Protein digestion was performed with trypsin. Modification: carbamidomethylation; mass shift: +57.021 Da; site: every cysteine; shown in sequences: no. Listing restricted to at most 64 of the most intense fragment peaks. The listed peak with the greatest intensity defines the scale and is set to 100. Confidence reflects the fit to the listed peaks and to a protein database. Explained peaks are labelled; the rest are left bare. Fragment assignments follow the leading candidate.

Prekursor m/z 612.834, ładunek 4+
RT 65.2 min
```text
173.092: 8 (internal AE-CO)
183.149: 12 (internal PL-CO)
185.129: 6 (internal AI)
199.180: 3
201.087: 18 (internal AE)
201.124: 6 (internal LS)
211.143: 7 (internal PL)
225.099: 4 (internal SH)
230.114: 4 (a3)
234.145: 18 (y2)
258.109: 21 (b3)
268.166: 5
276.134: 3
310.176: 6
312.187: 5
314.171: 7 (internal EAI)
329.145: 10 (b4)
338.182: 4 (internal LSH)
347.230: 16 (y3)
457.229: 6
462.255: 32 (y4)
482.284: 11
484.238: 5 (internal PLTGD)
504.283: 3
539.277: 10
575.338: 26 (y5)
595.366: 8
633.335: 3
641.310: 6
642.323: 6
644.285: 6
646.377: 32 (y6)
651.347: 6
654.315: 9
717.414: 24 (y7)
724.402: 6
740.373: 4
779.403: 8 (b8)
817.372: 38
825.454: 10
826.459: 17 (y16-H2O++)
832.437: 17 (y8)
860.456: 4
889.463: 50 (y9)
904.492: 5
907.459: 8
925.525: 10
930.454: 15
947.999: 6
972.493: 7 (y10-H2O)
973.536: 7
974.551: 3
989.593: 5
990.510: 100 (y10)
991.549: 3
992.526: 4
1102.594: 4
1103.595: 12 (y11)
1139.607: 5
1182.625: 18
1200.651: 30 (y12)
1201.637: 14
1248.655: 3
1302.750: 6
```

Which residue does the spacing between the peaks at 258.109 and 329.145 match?
Observed 71.036, residue mass 71.037, matched to alanine (A).

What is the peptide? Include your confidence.
GAEAILSHLNKNPLTGDAAIDLSK - 99%
Probably co-isolated: FKDIFQQIYDTQYK (3+, m/z 612.98): y2 310.176, b4 504.283, b5 651.347, y6 817.372, y7 930.454